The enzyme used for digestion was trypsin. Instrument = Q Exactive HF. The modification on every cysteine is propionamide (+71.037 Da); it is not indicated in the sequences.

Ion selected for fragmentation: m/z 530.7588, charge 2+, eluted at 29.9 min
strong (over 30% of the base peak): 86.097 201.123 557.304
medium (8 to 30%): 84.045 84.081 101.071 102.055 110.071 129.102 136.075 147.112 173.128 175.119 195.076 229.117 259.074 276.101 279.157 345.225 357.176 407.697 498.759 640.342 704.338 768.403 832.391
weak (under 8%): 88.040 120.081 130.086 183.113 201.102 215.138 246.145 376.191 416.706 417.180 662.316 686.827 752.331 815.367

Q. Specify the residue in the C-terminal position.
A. Arginine (R).

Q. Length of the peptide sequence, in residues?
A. 9 residues in total.

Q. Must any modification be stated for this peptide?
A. The answer is yes: oxidation on M4.

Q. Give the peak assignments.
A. y1 = 175.119, y3 = 345.225, y5 = 557.304, y5++ = 279.157, y6 = 704.338, y7 = 832.391, y7++ = 416.706, b2 = 229.117, b3 = 357.176, y6-CH4SO = 640.342, y7-CH4SO = 768.403, y7-NH3 = 815.367, y7-H2O++ = 407.697, a1 = 88.040, a2 = 201.123, precursor-CH4SO++ = 498.759, int(QM[Oxidation]) = 276.101, imm(Q-NH3) = 84.045, imm(L/I) = 86.097, imm(Q) = 101.071

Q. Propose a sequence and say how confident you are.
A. DIQM[Oxidation]PDGIR (prob. 99%)

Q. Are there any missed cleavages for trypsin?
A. Count: 0.

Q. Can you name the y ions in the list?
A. y1, y3, y5, y6 and y7.

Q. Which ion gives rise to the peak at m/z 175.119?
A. The peak at m/z 175.119 is y1: the last residue (R), charge 1+.